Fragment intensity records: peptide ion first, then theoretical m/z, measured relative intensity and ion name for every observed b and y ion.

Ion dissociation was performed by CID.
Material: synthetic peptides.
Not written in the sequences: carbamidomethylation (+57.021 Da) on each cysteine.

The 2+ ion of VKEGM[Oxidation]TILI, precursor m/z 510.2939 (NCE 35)
m/z=228.17, I=18 b2
m/z=245.19, I=50 y2
m/z=331.66, I=1 b6(2+)
m/z=357.21, I=2 b3
m/z=358.27, I=3 y3
m/z=388.20, I=12 b7(2+)
m/z=414.23, I=2 b4
m/z=444.75, I=79 b8(2+)
m/z=459.32, I=9 y4
m/z=561.27, I=14 b5
m/z=606.35, I=3 y5
m/z=662.32, I=7 b6
m/z=663.37, I=4 y6
m/z=775.40, I=100 b7
m/z=792.42, I=32 y7
m/z=888.49, I=82 b8
m/z=920.51, I=3 y8

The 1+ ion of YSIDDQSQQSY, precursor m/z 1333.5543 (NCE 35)
m/z=397.17, I=3 y3
m/z=479.21, I=6 b4
m/z=525.23, I=9 y4
m/z=594.24, I=14 b5
m/z=612.26, I=11 y5
m/z=722.30, I=36 b6
m/z=740.32, I=23 y6
m/z=809.33, I=16 b7
m/z=855.35, I=13 y7
m/z=937.39, I=51 b8
m/z=970.37, I=11 y8
m/z=1065.45, I=100 b9
m/z=1083.46, I=24 y9
m/z=1152.48, I=86 b10
m/z=1170.49, I=6 y10

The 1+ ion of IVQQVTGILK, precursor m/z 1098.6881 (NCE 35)
m/z=341.22, I=7 b3
m/z=373.28, I=2 y3
m/z=430.30, I=24 y4
m/z=469.28, I=14 b4
m/z=531.35, I=60 y5
m/z=568.35, I=22 b5
m/z=630.42, I=24 y6
m/z=669.39, I=9 b6
m/z=726.41, I=65 b7
m/z=758.48, I=15 y7
m/z=839.50, I=100 b8
m/z=886.54, I=22 y8
m/z=952.58, I=40 b9
m/z=985.60, I=6 y9

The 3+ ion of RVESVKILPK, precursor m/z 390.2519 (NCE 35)
m/z=147.11, I=17 y1
m/z=179.13, I=1 y3(2+)
m/z=193.11, I=1 b3(2+)
m/z=235.67, I=6 y4(2+)
m/z=236.63, I=1 b4(2+)
m/z=244.17, I=45 y2
m/z=256.18, I=11 b2
m/z=286.16, I=1 b5(2+)
m/z=299.72, I=22 y5(2+)
m/z=349.25, I=4 y6(2+)
m/z=350.21, I=3 b6(2+)
m/z=357.25, I=26 y3
m/z=385.22, I=10 b3
m/z=392.77, I=1 y7(2+)
m/z=406.75, I=45 b7(2+)
m/z=457.29, I=1 y8(2+)
m/z=463.30, I=100 b8(2+)
m/z=470.33, I=47 y4
m/z=472.25, I=34 b4
m/z=506.82, I=2 y9(2+)
m/z=511.82, I=33 b9(2+)
m/z=571.32, I=93 b5
m/z=598.43, I=24 y5
m/z=697.50, I=1 y6
m/z=699.41, I=21 b6
m/z=784.53, I=1 y7
m/z=812.50, I=6 b7
m/z=913.57, I=1 y8
m/z=925.58, I=3 b8
m/z=1012.64, I=1 y9

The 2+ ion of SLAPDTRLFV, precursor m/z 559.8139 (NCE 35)
m/z=201.12, I=23 b2
m/z=265.15, I=6 y2
m/z=272.16, I=30 b3
m/z=318.20, I=1 y5(2+)
m/z=369.21, I=1 b4
m/z=371.20, I=1 b7(2+)
m/z=378.24, I=1 y3
m/z=424.24, I=100 y7(2+)
m/z=427.74, I=3 b8(2+)
m/z=459.76, I=94 y8(2+)
m/z=484.24, I=3 b5
m/z=501.27, I=93 b9(2+)
m/z=516.30, I=2 y9(2+)
m/z=534.34, I=1 y4
m/z=585.29, I=1 b6
m/z=635.39, I=4 y5
m/z=741.39, I=2 b7
m/z=750.41, I=2 y6
m/z=847.47, I=93 y7
m/z=854.47, I=13 b8
m/z=918.50, I=24 y8
m/z=1001.54, I=7 b9

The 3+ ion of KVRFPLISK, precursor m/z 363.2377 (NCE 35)
m/z=147.11, I=8 y1
m/z=174.12, I=1 y3(2+)
m/z=192.64, I=1 b3(2+)
m/z=228.17, I=1 b2
m/z=230.66, I=1 y4(2+)
m/z=234.14, I=5 y2
m/z=266.17, I=2 b4(2+)
m/z=279.19, I=5 y5(2+)
m/z=314.70, I=3 b5(2+)
m/z=347.23, I=19 y3
m/z=352.72, I=2 y6(2+)
m/z=371.24, I=4 b6(2+)
m/z=384.27, I=1 b3
m/z=427.78, I=11 b7(2+)
m/z=430.77, I=24 y7(2+)
m/z=460.31, I=5 y4
m/z=471.30, I=35 b8(2+)
m/z=480.31, I=100 y8(2+)
m/z=531.34, I=1 b4
m/z=557.37, I=4 y5
m/z=628.39, I=1 b5
m/z=704.43, I=1 y6
m/z=741.48, I=1 b6
m/z=854.56, I=1 b7

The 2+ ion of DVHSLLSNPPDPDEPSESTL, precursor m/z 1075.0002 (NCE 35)
m/z=320.18, I=1 y3
m/z=352.16, I=1 b3
m/z=439.19, I=2 b4
m/z=449.22, I=1 y4
m/z=530.77, I=1 b10(2+)
m/z=536.26, I=1 y5
m/z=552.28, I=5 b5
m/z=588.29, I=1 b11(2+)
m/z=633.31, I=20 y6
m/z=665.36, I=20 b6
m/z=694.33, I=1 b13(2+)
m/z=752.39, I=10 b7
m/z=758.85, I=1 b14(2+)
m/z=762.35, I=4 y7
m/z=807.38, I=1 b15(2+)
m/z=866.44, I=52 b8
m/z=877.38, I=1 y8
m/z=915.41, I=6 b17(2+)
m/z=958.93, I=8 b18(2+)
m/z=963.49, I=5 b9
m/z=967.95, I=1 y18(2+)
m/z=974.43, I=51 y9
m/z=1009.45, I=14 b19(2+)
m/z=1017.49, I=3 y19(2+)
m/z=1060.54, I=2 b10
m/z=1089.46, I=1 y10
m/z=1175.57, I=33 b11
m/z=1186.51, I=6 y11
m/z=1272.62, I=1 b12
m/z=1283.56, I=100 y12
m/z=1387.65, I=6 b13
m/z=1397.61, I=10 y13
m/z=1484.64, I=9 y14
m/z=1516.69, I=20 b14
m/z=1597.72, I=2 y15
m/z=1613.74, I=1 b15
m/z=1700.78, I=1 b16
m/z=1710.81, I=1 y16
m/z=1797.84, I=1 y17
m/z=1829.82, I=1 b17
m/z=1916.85, I=1 b18

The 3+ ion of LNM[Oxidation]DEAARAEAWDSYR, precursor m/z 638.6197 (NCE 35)
m/z=213.11, I=1 y3(2+)
m/z=228.13, I=6 b2
m/z=270.62, I=1 y4(2+)
m/z=338.18, I=1 y2
m/z=363.66, I=2 y5(2+)
m/z=375.17, I=4 b3
m/z=399.18, I=2 y6(2+)
m/z=425.21, I=13 y3
m/z=459.21, I=3 b8(2+)
m/z=490.20, I=3 b4
m/z=494.73, I=3 b9(2+)
m/z=499.22, I=3 y8(2+)
m/z=540.24, I=16 y4
m/z=559.25, I=13 b10(2+)
m/z=577.27, I=15 y9(2+)
m/z=594.77, I=18 b11(2+)
m/z=612.79, I=18 y10(2+)
m/z=619.24, I=21 b5
m/z=648.31, I=23 y11(2+)
m/z=687.81, I=4 b12(2+)
m/z=690.28, I=2 b6
m/z=712.83, I=22 y12(2+)
m/z=726.32, I=21 y5
m/z=745.32, I=8 b13(2+)
m/z=761.31, I=3 b7
m/z=770.34, I=59 y13(2+)
m/z=797.36, I=20 y6
m/z=843.86, I=100 y14(2+)
m/z=870.37, I=1 b15(2+)
m/z=900.88, I=30 y15(2+)
m/z=917.41, I=2 b8
m/z=926.40, I=4 y7
m/z=988.45, I=1 b9
m/z=997.44, I=4 y8
m/z=1117.49, I=1 b10
m/z=1188.53, I=1 b11